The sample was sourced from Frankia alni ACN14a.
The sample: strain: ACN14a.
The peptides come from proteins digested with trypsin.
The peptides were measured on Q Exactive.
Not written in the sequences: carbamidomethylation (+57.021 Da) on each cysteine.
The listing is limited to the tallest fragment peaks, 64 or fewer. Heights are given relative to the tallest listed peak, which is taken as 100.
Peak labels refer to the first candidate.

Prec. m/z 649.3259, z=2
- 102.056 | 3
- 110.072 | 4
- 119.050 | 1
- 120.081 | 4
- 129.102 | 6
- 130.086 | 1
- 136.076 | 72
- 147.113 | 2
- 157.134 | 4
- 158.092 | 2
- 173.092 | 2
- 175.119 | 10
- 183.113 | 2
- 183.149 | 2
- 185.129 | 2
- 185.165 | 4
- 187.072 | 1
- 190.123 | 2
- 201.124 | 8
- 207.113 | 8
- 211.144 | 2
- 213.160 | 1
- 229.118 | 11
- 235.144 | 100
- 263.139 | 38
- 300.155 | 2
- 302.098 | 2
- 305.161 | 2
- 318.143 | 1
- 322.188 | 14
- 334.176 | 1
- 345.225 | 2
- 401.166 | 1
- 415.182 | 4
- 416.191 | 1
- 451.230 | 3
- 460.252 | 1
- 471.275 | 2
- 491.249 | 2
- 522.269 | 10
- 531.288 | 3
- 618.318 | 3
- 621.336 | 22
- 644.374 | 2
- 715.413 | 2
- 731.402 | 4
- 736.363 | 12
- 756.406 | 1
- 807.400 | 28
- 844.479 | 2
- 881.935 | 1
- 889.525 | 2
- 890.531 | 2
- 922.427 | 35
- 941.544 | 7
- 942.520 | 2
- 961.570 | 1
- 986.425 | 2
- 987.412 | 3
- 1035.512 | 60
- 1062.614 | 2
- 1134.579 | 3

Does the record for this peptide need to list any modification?
Negative.

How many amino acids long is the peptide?
Peptide length = 11 residues.

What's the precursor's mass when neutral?
Using (m/z − 1.00728) × 2, the mass is 1296.637 Da.

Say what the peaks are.
102.056: imm. E; 120.081: imm. F; 136.076: imm. Y; 158.092: y1-NH3+; 175.119: y1+; 185.165: internal VL-CO; 187.072: internal DA; 201.124: internal LD-CO; 213.160: internal VL; 229.118: internal LD; 235.144: a2+; 263.139: b2+; 300.155: internal LDA; 302.098: internal DAD; 305.161: y2-NH3+; 322.188: y2+; 401.166: internal DADV; 415.182: internal LDAD; 451.230: y3+; 491.249: b4+; 522.269: y4+; 621.336: y5+; 736.363: y6+; 807.400: y7+; 922.427: y8+; 1035.512: y9+; 1134.579: y10+

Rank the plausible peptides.
YVLDADVAEFR
Probability: 0.99